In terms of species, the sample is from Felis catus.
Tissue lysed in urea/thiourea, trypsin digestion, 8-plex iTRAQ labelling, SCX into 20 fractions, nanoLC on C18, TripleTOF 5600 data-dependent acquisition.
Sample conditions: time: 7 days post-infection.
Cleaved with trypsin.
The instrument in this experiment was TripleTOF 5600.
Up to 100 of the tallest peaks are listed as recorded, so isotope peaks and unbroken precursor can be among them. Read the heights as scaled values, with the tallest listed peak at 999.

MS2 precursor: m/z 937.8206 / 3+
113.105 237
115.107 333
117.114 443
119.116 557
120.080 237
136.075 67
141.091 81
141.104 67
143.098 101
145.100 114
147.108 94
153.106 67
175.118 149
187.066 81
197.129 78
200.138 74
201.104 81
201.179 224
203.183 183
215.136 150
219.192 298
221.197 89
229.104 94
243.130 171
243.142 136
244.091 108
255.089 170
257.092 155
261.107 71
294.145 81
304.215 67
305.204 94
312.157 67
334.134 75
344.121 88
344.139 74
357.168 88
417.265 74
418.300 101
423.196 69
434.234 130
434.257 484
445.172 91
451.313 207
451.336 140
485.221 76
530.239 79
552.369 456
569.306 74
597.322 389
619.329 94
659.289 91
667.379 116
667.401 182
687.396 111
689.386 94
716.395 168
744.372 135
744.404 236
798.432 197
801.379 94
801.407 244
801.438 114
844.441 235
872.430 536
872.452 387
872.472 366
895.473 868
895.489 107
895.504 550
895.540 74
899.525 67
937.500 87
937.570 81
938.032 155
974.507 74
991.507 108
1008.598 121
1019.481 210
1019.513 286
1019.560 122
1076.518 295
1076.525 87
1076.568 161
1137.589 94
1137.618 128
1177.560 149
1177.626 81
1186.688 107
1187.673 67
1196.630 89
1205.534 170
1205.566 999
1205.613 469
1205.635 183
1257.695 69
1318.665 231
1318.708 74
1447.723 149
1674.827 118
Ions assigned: 451.313 y_1, 552.369 y_2, 667.401 y_3, 798.432 y_4, 895.489 y_5, 1137.618 y_7, 569.306 y_7^2+, 434.257 b_1, 597.322 b_2, 801.407 b_4, 872.452 b_5, 1019.513 b_6, 1076.525 b_7, 1205.566 b_8, 1318.665 b_9, 1447.723 b_10, 1674.827 b_12, 716.395 a_3, 136.075 immonium Y, 113.105 reporter ion, 115.107 reporter ion, 117.114 reporter ion, 119.116 reporter ion
Interpretation: [iTRAQ8plex]-EYFGAFGEIENIELPMDTK[iTRAQ8plex]
Reliability: 0.99
Mods: an iTRAQ 8-plex tag on the N-terminus and an iTRAQ 8-plex tag on K19; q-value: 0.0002; Source protein: RRM domain-containing protein (HNRNPDL, A0ABI7Z3V7); Protein positions: 251-269; Observed mass: 2810.440 Da